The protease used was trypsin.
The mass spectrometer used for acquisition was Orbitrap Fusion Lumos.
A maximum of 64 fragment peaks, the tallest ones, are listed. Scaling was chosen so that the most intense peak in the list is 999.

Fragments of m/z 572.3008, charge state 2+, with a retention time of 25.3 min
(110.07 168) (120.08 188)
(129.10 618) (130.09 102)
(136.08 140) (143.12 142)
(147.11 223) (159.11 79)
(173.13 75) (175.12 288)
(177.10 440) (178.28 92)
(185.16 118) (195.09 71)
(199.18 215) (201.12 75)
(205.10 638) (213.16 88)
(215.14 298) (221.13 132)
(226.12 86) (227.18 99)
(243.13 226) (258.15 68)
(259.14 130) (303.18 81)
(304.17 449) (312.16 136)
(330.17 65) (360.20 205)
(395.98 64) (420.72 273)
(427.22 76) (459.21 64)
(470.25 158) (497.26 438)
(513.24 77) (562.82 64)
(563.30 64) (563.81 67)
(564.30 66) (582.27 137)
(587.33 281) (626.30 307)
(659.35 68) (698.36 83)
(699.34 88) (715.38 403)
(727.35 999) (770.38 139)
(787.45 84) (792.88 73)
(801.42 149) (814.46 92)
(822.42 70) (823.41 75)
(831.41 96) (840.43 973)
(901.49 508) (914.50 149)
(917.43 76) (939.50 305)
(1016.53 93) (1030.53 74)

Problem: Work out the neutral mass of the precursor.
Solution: Evaluating 2 × (m/z − 1.00728) gives 1142.587 Da.

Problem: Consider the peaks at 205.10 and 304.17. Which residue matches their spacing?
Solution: Peak-to-peak difference 99.07; matches valine (V), residue mass 99.07.

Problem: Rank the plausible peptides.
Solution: GFVLTEHGQR
Posterior probability: 99%

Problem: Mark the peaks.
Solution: 110.07 (immonium H), 120.08 (immonium F), 175.12 (y1), 177.10 (a2), 185.16 (int(VL-CO)), 195.09 (int(HG)), 205.10 (b2), 213.16 (int(VL)), 215.14 (int(LT)), 303.18 (y2), 304.17 (b3), 360.20 (y3), 420.72 (y7²⁺), 470.25 (y8²⁺), 497.26 (y4), 563.30 (precursor-H2O²⁺), 626.30 (y5), 727.35 (y6), 822.42 (y7-H2O), 823.41 (b8-H2O), 840.43 (y7), 939.50 (y8)